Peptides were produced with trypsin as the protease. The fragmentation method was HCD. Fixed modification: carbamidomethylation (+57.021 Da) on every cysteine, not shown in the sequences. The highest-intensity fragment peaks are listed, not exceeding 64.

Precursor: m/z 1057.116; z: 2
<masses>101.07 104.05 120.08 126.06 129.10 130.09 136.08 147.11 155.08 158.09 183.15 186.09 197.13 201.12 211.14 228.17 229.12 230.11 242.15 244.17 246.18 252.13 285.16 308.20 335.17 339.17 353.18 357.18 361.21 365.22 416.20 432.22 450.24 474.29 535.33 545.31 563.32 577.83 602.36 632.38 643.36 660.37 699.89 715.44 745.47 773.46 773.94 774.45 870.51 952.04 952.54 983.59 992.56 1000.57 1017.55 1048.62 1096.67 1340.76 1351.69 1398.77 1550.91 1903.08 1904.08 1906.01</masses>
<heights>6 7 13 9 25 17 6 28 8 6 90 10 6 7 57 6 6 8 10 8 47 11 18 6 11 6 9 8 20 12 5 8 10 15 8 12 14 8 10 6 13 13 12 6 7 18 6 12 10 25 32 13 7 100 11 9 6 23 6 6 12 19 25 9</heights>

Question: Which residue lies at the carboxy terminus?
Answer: Lysine, written K.

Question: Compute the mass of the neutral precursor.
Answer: From (m/z − 1.00728) × 2 we get 2112.217 Da.

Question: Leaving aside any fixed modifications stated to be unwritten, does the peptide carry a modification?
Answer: No.

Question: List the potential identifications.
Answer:
* LPPGPTPLPIIGNMLQIDVK (99%)

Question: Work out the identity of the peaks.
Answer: 1000.57 y19 2+ | 183.15 a2 | 211.14 b2 | 246.18 y2 | 952.54 y18 2+ M+1 | 147.11 y1 | 1904.08 y18 M+1 | 952.04 y18 2+ | 129.10 y1-H2O | 1340.76 y12 | 361.21 y3 | 1903.08 y18 | 773.46 b8 | 285.16 int(IGN) | 130.09 y1-NH3 | 474.29 y4 | 563.32 b6 | 983.59 b10 | 660.37 b7 | 365.22 b4 | 1550.91 y14 | 545.31 b6-H2O | 252.13 int(PPG) | 1017.55 y9 | 450.24 int(PPGPT) | 242.15 int(LQ) | 602.36 y5 | 870.51 b9 | 353.18 int(PGPT) | 357.18 int(QID) | 155.08 int(PG) | 535.33 a6 | 104.05 immonium M | 201.12 int(ID-CO) | 101.07 immonium Q | 229.12 int(ID) | 1096.67 b11 | 228.17 y2-H2O | 632.38 a7 | 715.44 y6 | 308.20 b3

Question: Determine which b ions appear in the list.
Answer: b2, b3, b4, b6, b7, b8, b9, b10 and b11.